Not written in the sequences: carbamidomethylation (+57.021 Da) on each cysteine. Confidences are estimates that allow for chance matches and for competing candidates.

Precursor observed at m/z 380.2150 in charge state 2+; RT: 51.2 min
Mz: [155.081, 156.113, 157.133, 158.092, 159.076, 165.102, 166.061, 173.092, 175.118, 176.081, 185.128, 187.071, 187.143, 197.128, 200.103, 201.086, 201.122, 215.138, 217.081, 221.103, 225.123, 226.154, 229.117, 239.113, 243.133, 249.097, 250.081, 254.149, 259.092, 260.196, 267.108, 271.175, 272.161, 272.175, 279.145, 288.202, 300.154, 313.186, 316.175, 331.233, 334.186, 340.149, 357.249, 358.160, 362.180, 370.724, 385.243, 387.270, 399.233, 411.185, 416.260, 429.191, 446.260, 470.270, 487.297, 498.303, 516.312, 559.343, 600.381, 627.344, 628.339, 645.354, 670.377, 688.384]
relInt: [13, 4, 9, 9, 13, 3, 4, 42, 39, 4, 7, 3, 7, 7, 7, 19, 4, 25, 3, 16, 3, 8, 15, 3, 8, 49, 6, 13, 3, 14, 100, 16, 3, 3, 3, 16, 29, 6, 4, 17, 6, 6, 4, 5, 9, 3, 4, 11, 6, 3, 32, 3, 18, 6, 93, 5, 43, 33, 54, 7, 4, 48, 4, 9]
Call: AEIDALK
Probability correct: 65%
Other contenders: AEIDAIK [30%]
Fragment assignments for the first candidate:
a2: 173.092
b2: 201.086
y2: 260.196
y3: 331.233
b4-H2O: 411.185
y4: 446.260
y5: 559.343
y6-H2O: 670.377
y6: 688.384

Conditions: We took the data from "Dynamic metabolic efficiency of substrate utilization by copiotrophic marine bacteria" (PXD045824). Organisms in this study: Alteromonas macleodii and Ruegeria pomeroyi DSS-3. Experimental condition: strain: DSS-3; material: cells; medium: acetate. The protease here was trypsin. The mass spectrometer used for acquisition was Orbitrap Fusion.